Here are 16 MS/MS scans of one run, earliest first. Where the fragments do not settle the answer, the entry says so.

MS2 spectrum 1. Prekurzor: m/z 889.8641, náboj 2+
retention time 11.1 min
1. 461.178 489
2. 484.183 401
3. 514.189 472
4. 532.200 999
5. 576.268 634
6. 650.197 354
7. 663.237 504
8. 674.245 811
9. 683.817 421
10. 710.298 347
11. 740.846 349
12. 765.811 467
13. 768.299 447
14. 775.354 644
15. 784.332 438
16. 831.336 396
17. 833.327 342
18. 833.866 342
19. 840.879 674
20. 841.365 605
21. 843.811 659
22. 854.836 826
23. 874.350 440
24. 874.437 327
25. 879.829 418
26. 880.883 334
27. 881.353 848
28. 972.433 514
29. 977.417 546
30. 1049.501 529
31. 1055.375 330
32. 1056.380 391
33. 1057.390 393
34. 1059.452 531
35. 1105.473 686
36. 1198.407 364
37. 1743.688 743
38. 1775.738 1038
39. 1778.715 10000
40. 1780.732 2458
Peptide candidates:
1) SNNSETSSVAQSGSES[+79.9663]K, 35%
2) SNNSETSSVAQSGS[+79.9663]ESK, 30%
3) SNNSETSSVAQS[+79.9663]GSESK, 20%
The peaks do not settle the modification site.
Annotation for the leading candidate: 674.245 (y6) | 1059.452 (y10) | 532.200 (b5) | 977.417 (b10) | 1105.473 (b11) | 576.268 (y6-H3PO4) | 775.354 (y8-H3PO4) | 874.437 (y9-H3PO4) | 514.189 (b5-H2O) | 840.879 (parent-H3PO4²⁺) | 881.353 (parent-NH3²⁺) | 1778.715 (parent)

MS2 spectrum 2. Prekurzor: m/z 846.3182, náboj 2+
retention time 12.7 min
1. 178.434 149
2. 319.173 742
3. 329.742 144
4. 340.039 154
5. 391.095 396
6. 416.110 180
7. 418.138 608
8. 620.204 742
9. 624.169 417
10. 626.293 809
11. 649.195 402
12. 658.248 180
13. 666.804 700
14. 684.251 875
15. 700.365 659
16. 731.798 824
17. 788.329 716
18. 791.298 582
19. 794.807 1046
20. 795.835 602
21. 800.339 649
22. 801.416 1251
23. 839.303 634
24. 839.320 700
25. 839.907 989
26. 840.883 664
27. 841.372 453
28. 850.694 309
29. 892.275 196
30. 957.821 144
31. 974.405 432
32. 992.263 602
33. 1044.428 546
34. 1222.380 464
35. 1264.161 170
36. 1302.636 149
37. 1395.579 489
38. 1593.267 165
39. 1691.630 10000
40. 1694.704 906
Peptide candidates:
1) DDC[+57.0215]QEY[+79.9663]TTEVHSK, 90%
Precursor mass error: +2.2 ppm
Intensity explained: 45%
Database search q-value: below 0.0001
Annotation: 700.365 (y6) | 801.416 (y7) | 1044.428 (y8) | 391.095 (b3) | 992.263 (b7) | 1222.380 (b9) | 1691.630 (parent)

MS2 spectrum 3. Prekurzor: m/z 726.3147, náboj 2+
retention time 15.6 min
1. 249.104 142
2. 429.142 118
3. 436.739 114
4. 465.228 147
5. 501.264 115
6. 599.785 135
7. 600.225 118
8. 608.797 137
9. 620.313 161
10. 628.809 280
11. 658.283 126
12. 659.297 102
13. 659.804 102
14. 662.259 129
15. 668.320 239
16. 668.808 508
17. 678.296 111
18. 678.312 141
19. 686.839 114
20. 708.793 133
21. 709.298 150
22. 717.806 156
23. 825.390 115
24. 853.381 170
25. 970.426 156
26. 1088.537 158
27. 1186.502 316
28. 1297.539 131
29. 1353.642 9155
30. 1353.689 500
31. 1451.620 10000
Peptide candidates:
1) HQSESQGVGLS[+79.9663]DK, 90%
Precursor mass error: +4.1 ppm
Intensity explained: 48%
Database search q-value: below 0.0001
Annotation: 429.142 (y3) | 970.426 (y9) | 1186.502 (y11) | 853.381 (b8) | 501.264 (y5-H3PO4) | 1088.537 (y11-H3PO4) | 1297.539 (y12-NH3) | 608.797 (y12-H3PO4²⁺) | 825.390 (a8) | 717.806 (parent-NH3²⁺) | 1451.620 (parent)

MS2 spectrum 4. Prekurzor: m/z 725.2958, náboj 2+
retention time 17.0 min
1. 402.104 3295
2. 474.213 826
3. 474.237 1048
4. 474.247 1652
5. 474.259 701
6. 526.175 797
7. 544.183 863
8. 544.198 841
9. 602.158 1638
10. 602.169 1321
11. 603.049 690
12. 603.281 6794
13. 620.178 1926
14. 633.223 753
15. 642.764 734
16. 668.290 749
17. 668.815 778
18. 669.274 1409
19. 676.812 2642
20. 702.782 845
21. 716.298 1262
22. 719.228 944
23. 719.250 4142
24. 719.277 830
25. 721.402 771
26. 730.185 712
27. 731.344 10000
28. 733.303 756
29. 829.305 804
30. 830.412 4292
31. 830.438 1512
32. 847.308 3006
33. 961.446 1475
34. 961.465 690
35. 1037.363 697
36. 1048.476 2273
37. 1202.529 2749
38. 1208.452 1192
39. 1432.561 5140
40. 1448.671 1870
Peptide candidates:
1) TGY[+79.9663]SMVQENGQR, 98%
Precursor mass error: +1.0 ppm
Intensity explained: 55%
Annotation: 474.237 (y4) | 603.281 (y5) | 731.344 (y6) | 830.412 (y7) | 961.446 (y8) | 1048.476 (y9) | 402.104 (b3) | 620.178 (b5) | 719.250 (b6) | 847.308 (b7) | 602.169 (b5-H2O) | 829.305 (b7-H2O) | 716.298 (parent-H2O²⁺)

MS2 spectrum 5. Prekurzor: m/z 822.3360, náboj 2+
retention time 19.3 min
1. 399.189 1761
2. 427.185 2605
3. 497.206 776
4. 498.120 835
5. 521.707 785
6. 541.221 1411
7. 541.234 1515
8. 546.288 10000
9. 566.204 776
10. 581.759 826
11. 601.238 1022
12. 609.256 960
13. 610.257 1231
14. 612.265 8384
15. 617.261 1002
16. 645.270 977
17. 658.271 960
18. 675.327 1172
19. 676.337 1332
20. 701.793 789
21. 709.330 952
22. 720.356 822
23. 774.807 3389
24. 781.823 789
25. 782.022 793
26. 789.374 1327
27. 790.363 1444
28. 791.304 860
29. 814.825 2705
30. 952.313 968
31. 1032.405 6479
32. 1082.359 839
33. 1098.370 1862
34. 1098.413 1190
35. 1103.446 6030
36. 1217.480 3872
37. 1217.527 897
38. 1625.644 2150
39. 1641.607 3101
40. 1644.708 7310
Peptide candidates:
1) [-17.0265]-QDSINAY[+79.9663]NEPNSTK, 90%
Precursor mass error: +3.8 ppm
Intensity explained: 54%
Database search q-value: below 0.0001
Annotation: 546.288 (y5) | 675.327 (y6) | 789.374 (y7) | 1032.405 (y8) | 1103.446 (y9) | 1217.480 (y10) | 609.256 (y10²⁺) | 427.185 (b4) | 541.221 (b5) | 612.265 (b6) | 1098.370 (b9) | 952.313 (b8-NH3) | 399.189 (a4)

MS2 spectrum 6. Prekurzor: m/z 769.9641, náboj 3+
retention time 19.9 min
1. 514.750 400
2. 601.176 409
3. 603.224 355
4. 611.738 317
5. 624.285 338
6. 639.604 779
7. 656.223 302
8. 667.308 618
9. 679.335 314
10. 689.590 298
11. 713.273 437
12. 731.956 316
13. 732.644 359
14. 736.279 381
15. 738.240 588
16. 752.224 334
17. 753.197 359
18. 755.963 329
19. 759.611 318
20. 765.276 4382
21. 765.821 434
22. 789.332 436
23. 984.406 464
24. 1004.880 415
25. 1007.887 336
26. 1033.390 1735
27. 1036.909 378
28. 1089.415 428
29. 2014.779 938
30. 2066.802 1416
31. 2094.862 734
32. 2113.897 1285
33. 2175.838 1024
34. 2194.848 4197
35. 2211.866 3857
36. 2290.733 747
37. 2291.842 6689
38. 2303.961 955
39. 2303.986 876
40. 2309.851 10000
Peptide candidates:
1) NQGGYDRYS[+79.9663]GGNYRDNYDN, 25%
2) NQGGY[+79.9663]DRYSGGNYRDNYDN, 10%
3) NQGGYDRY[+79.9663]SGGNYRDNYDN, 10%
4) NQGGYDRYSGGNY[+79.9663]RDNYDN, 5%
5) none of these, 50%
The peaks do not settle the modification site.
Annotation for the leading candidate: 1004.880 (y16²⁺) | 1033.390 (y17²⁺) | 2175.838 (b18) | 984.406 (y17-H3PO4²⁺)

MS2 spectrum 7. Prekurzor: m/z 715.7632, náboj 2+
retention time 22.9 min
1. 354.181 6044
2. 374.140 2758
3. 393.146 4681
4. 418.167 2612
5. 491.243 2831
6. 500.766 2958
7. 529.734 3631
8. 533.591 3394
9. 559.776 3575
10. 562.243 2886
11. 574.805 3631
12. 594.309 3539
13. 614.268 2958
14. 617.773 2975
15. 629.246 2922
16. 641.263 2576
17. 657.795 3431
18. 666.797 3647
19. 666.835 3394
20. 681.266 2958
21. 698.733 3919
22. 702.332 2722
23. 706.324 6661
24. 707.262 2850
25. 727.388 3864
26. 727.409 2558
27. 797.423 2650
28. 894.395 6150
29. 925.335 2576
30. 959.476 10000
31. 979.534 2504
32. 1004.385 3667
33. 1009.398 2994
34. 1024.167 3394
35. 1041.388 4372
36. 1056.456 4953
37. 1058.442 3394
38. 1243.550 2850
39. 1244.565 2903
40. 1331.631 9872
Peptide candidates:
1) QDFDY[+79.9663]TNEYR, 45%
2) QDFDYTNEY[+79.9663]R, 10%
3) none of these, 45%
The peaks do not settle the modification site.
Annotation for the leading candidate: 925.335 (y6) | 374.140 (b3-NH3) | 707.262 (parent-NH3²⁺)

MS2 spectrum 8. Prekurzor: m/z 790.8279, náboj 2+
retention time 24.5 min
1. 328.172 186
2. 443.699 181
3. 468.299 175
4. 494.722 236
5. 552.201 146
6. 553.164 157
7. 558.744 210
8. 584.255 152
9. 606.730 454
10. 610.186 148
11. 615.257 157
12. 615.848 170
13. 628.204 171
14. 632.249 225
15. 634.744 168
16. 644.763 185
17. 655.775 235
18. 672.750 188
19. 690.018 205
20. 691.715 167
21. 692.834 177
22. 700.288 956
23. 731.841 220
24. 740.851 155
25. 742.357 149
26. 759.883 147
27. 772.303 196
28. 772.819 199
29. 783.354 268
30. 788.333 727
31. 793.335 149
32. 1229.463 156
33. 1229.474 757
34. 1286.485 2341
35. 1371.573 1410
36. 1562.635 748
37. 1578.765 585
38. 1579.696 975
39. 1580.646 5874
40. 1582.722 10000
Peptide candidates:
1) YRDSHEPTY[+79.9663]GIY, 75%
2) YRDSHEPT[+79.9663]YGIY, 15%
The peaks do not settle the modification site.
Annotation for the leading candidate: 788.333 (b6) | 1229.463 (b9) | 1286.485 (b10) | 700.288 (b11²⁺) | 606.730 (b9-NH3²⁺) | 634.744 (b10-H2O²⁺) | 1580.646 (parent)

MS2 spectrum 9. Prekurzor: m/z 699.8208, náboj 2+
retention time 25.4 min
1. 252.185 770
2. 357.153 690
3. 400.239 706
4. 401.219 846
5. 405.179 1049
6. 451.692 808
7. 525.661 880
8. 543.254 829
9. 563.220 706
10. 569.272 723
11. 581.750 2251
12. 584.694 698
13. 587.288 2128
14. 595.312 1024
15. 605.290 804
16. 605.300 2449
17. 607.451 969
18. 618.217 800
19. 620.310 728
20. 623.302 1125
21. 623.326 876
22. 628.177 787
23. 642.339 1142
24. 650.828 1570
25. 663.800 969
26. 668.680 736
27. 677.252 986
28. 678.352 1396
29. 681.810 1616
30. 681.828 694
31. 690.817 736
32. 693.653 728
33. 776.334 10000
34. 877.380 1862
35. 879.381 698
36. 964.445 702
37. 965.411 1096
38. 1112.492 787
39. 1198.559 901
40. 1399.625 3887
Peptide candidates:
1) VTSFSTPPT[+79.9663]PER, 90%
Precursor mass error: +3.0 ppm
Intensity explained: 36%
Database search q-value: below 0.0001
Annotation: 401.219 (y3) | 776.334 (y6) | 877.380 (y7) | 623.302 (b6) | 678.352 (y6-H3PO4) | 605.290 (b6-H2O) | 595.312 (a6) | 650.828 (parent-H3PO4²⁺) | 690.817 (parent-H2O²⁺)

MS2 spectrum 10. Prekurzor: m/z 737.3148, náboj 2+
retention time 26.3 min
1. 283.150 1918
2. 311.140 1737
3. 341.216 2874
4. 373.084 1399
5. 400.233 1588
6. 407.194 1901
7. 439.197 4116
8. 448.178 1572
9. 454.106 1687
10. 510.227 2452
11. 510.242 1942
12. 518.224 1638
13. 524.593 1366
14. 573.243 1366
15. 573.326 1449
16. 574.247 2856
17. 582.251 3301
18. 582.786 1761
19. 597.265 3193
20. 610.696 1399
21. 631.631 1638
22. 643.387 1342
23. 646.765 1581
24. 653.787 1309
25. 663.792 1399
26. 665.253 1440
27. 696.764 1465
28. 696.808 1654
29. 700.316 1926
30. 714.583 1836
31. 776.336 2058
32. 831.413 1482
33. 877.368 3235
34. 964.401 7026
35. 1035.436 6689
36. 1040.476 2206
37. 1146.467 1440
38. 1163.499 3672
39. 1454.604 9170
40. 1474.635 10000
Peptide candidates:
1) FYQASTSELY[+79.9663]GK, 90%
Precursor mass error: -5.0 ppm
Intensity explained: 43%
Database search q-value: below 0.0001
Annotation: 776.336 (y6) | 877.368 (y7) | 964.401 (y8) | 1035.436 (y9) | 518.224 (y9²⁺) | 1163.499 (y10) | 582.251 (y10²⁺) | 663.792 (y11²⁺) | 311.140 (b2) | 439.197 (b3) | 510.242 (b4) | 597.265 (b5) | 1146.467 (y10-NH3) | 573.243 (y10-H2O²⁺) | 283.150 (a2)

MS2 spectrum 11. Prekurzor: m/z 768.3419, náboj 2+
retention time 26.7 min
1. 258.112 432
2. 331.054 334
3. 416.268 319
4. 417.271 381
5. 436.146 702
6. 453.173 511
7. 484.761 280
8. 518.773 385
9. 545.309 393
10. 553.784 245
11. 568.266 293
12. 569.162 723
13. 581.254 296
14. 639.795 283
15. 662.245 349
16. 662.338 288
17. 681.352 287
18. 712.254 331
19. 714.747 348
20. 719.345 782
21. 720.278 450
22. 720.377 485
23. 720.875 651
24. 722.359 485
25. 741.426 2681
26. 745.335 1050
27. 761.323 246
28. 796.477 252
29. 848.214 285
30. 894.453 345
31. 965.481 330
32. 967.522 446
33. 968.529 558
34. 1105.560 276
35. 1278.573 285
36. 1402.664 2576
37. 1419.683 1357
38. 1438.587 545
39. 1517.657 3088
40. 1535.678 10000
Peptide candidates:
1) QEGSS[+79.9663]PEPVEGLAR, 85%
2) none of these, 15%
Precursor mass error: +1.8 ppm
Intensity explained: 49%
Annotation: 416.268 (y4) | 545.309 (y5) | 741.426 (y7) | 967.522 (y9) | 1278.573 (y12) | 639.795 (y12²⁺) | 258.112 (b2) | 569.162 (b5) | 518.773 (y10-H3PO4²⁺) | 719.345 (parent-H3PO4²⁺) | 1535.678 (parent)

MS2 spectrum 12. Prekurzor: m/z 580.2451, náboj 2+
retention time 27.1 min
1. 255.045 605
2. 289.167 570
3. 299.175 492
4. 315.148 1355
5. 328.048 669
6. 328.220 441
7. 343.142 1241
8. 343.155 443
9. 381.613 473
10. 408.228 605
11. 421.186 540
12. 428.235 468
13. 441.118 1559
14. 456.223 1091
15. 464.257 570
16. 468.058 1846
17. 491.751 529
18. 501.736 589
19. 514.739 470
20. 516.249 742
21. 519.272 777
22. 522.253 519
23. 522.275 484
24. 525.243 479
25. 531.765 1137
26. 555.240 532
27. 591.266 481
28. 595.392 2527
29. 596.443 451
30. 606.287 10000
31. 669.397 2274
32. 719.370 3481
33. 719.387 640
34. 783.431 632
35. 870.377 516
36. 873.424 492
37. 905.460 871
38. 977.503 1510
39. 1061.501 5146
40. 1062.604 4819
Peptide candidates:
1) S[+79.9663]SWLSTEGGR, 45%
2) SS[+79.9663]WLSTEGGR, 45%
The peaks do not settle the modification site.
Annotation for the leading candidate: 289.167 (y3) | 606.287 (y6) | 719.370 (y7) | 905.460 (y8) | 441.118 (b3) | 343.142 (b3-H3PO4) | 456.223 (b4-H3PO4)

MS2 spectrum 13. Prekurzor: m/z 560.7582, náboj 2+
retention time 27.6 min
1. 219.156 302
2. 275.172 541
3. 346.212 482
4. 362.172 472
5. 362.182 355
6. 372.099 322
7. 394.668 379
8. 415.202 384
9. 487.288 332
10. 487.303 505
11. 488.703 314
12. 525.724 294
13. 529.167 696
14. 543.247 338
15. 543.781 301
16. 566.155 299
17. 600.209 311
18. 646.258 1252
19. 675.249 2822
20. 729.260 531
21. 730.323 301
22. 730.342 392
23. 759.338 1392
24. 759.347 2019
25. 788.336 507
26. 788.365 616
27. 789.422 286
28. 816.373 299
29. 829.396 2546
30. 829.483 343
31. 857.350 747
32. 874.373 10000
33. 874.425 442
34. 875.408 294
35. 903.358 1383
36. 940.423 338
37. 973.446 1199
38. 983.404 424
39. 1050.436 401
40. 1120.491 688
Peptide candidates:
1) FVDLY[+79.9663]GAQK, 99%
Precursor mass error: +1.5 ppm
Intensity explained: 49%
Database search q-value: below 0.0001
Annotation: 275.172 (y2) | 346.212 (y3) | 646.258 (y5) | 759.347 (y6) | 874.373 (y7) | 973.446 (y8) | 362.172 (b3) | 857.350 (y7-NH3) | 372.099 (internal Y[+79.9663]GA) | 529.167 (internal DLY[+79.9663]G)

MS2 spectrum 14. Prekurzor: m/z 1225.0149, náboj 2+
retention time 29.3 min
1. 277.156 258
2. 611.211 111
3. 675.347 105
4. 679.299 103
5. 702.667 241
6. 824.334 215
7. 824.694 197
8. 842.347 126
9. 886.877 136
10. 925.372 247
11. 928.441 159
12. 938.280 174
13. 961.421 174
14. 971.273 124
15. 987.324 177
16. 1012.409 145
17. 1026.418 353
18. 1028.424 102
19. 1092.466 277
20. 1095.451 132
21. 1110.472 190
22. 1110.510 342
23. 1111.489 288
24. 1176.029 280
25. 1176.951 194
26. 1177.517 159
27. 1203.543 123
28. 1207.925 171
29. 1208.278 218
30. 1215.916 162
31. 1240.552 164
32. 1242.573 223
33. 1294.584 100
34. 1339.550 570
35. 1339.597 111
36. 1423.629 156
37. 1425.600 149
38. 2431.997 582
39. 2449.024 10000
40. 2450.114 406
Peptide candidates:
1) YLAEDSNMSVPSEPSS[+79.9663]PQSSTR, 85%
2) none of these, 15%
Precursor mass error: +0.0 ppm
Intensity explained: 16%
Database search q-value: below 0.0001
Annotation: 675.347 (y6) | 842.347 (y7) | 1026.418 (y9) | 1339.550 (y12) | 277.156 (b2) | 679.299 (b6) | 1110.472 (b10) | 1294.584 (b12) | 1423.629 (b13) | 824.334 (y7-H2O) | 928.441 (y9-H3PO4) | 1092.466 (b10-H2O) | 1176.029 (parent-H3PO4²⁺)

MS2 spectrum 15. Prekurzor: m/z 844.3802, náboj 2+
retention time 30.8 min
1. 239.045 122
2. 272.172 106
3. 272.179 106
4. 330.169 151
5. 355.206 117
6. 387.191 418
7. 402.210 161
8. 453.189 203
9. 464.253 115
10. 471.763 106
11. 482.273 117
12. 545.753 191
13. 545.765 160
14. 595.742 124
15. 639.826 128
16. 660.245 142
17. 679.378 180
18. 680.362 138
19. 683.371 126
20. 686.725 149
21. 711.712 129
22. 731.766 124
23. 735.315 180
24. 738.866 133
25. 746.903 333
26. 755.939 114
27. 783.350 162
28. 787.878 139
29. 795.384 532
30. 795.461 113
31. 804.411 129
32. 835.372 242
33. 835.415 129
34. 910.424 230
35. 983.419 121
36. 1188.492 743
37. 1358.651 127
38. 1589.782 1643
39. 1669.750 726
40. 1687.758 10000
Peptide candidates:
1) ISEGLPT[+79.9663]PTKMT[+79.9663]PR, 90%
Precursor mass error: +0.3 ppm
Intensity explained: 70%
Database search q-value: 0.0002
Annotation: 272.172 (y2) | 453.189 (y3) | 910.424 (y7) | 1188.492 (y9) | 330.169 (b3) | 387.191 (b4) | 355.206 (y3-H3PO4) | 545.765 (y9-H3PO4²⁺) | 735.315 (y12-H2O²⁺) | 738.866 (y13-H3PO4²⁺) | 482.273 (b5-H2O) | 680.362 (b7-H3PO4) | 795.384 (parent-H3PO4²⁺) | 835.372 (parent-H2O²⁺) | 1687.758 (parent)

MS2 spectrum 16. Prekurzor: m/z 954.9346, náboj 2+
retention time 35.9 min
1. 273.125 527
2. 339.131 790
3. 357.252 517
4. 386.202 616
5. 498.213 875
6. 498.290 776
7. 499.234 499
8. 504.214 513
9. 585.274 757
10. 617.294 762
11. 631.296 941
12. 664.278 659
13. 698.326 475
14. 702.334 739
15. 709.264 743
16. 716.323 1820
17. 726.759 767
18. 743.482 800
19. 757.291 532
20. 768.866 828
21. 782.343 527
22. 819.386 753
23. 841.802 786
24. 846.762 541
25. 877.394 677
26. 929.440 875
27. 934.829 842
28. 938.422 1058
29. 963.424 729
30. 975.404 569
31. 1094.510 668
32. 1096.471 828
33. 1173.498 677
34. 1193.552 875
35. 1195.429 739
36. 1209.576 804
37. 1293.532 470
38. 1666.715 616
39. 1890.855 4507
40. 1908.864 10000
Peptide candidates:
1) ASNLENSTYDLYT[+79.9663]IPK, 45%
2) ASNLENSTYDLY[+79.9663]TIPK, 35%
3) ASNLENSTY[+79.9663]DLYTIPK, 10%
The peaks do not settle the modification site.
Annotation for the leading candidate: 357.252 (y3) | 929.440 (y7) | 1193.552 (y9) | 273.125 (b3) | 386.202 (b4) | 716.323 (b7) | 1908.864 (parent)

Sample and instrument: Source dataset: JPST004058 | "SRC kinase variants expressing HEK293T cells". Sample origin: Homo sapiens. The sample: strain: HEK293T; material: cell lysate; extract: TiO2 phosphopeptide enrichment. Proteins were proteolysed with trypsin.